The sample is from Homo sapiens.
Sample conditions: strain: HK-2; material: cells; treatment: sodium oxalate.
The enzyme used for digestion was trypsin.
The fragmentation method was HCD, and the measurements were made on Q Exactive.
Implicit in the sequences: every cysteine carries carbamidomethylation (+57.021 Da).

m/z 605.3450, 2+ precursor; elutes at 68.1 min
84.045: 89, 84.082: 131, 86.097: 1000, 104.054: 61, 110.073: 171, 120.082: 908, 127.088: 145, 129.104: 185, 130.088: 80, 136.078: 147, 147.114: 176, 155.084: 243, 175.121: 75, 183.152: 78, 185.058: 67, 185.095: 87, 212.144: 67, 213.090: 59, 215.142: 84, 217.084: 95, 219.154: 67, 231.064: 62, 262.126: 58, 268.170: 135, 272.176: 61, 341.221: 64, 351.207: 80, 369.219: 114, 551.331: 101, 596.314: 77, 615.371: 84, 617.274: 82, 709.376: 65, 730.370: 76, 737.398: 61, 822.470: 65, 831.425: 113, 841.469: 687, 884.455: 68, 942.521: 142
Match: GPLTPELMVPR
Confidence in the match: 0.99
PTMs: none
Precursor mass error: +13.8 ppm
Intensity explained: 49%
Species: Homo sapiens
Termini: one end was not made by the enzyme
Order not fixed by the main ion series: G1-P2, P5-E6, L7-V9
Peak identities:
- immonium L/I, 86.097
- y7, 841.469
- b2, 155.084
- a2, 127.088
- y8, 942.521
- b3, 268.170
- b4, 369.219
- immonium E-18, 84.045
- y5, 615.371
- int(LT), 215.142
- b4-18, 351.207
- y1, 175.121
- a4, 341.221
- y2, 272.176
- immonium M, 104.054